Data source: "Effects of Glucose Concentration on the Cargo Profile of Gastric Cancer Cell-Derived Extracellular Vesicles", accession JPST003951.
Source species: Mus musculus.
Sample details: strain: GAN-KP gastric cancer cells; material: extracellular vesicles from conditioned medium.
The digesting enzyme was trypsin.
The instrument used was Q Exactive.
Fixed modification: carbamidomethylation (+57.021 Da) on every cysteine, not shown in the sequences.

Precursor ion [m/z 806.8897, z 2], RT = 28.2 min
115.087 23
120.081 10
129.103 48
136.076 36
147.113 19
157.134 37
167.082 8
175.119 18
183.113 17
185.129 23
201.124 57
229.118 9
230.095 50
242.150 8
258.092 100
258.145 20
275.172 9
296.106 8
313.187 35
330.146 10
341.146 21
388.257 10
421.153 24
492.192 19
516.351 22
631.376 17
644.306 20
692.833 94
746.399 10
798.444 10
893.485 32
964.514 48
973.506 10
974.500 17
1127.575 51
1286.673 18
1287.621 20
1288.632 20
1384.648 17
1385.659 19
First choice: EVPCYAFDDKLQK (prob. 0.99)
Precursor error: +2.8 ppm
Matched intensity: 75%
Protein's organism: Mus musculus
Observed mass: 1611.765 Da
Residues the ladder does not order: E1-V2
Annotated peaks: 120.081 = immonium F, 129.103 = y1-H2O, 136.076 = immonium Y, 147.113 = y1, 201.124 = a2, 229.118 = b2, 230.095 = internal-PC-CO, 242.150 = internal-LQ, 258.092 = internal-PC, 258.145 = y2-NH3, 275.172 = y2, 388.257 = y3, 421.153 = internal-PCY, 492.192 = internal-PCYA, 516.351 = y4, 631.376 = y5, 644.306 = y10++, 692.833 = y11++, 746.399 = y6, 893.485 = y7, 964.514 = y8, 1127.575 = y9, 1287.621 = y10, 1288.632 = y10 iso1, 1384.648 = y11, 1385.659 = y11 iso1